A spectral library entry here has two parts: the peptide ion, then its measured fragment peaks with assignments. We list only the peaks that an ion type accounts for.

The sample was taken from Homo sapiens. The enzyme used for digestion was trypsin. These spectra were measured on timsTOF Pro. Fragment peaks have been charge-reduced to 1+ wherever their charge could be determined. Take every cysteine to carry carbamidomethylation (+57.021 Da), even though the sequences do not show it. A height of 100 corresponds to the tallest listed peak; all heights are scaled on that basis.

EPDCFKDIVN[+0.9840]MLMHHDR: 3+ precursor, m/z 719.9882
290.147=7(y2)  427.205=22(y3)  564.263=21(y4)  678.283=7(y5-NH3)
695.307=8(y5)  808.392=18(y6)  828.910=6(y13++)  874.343=29(b7-H2O)
939.428=27(y7)  987.432=20(b8-H2O)  1005.437=10(b8)  1054.460=21(y8)
1153.528=6(y9)  1201.517=8(b10-H2O)  1266.610=8(y10)  1713.735=9(b14-H2O)
1965.853=11(b16-H2O)  2157.962=100(prec)
Posterior probability: 99%

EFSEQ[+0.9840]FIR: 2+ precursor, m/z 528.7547
249.127=8(a2)  277.117=6(b2)  346.142=5(b3-H2O)  435.272=18(y3)
475.183=3(b4-H2O)  519.751=5(prec-H2O++)  564.315=55(y4)  604.222=5(b5-H2O)
675.345=13(y5-H2O)  693.358=48(y5)  763.365=3(y6-NH3)  780.389=100(y6)
927.460=10(y7)
Posterior probability: 99%